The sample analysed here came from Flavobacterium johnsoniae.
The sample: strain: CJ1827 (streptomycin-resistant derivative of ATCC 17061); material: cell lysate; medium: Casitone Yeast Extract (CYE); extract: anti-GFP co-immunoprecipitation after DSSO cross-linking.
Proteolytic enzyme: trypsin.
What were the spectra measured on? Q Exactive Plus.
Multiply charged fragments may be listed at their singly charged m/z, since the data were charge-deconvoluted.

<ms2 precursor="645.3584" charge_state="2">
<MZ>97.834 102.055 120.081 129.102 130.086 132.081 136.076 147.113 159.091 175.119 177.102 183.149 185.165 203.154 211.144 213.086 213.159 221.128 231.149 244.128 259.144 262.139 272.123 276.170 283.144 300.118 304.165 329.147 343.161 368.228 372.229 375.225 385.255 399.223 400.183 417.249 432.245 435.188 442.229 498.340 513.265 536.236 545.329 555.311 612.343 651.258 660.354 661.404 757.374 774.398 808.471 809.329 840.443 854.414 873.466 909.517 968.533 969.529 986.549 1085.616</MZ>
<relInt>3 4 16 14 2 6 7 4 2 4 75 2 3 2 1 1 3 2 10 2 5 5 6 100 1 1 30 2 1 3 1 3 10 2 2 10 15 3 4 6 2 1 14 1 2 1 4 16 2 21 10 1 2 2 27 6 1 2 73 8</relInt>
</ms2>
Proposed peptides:
* [+57.0215]-FVLVNDLGLDK [85%]
Monoisotopic mass: 1288.7027 Da
Mass error: -0.4 ppm
Share of listed intensity explained: 78%
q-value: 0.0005
Protein: 6-phosphogluconolactonase (SAMN05444388_105195, A0A1M5P155)
Position in protein: 178-188
Protein's organism: Flavobacterium johnsoniae
Precursor neutral mass: 1288.702 Da
Identified fragments: F immonium 120.081, y1-H2O 129.102, y1-NH3 130.086, y1 147.113, a1 177.102, internal VL-CO 185.165, internal VL 213.159, y2-H2O 244.128, y2 262.139, a2 276.170, b2 304.165, internal VND 329.147, internal NDL 343.161, y3 375.225, internal DLGL 399.223, internal NDLG 400.183, b3 417.249, y4 432.245, internal LVND 442.229, y5 545.329, y6 660.354, y7-NH3 757.374, y7 774.398, y8 873.466, y9-H2O 968.533, y9-NH3 969.529, y9 986.549, y10 1085.616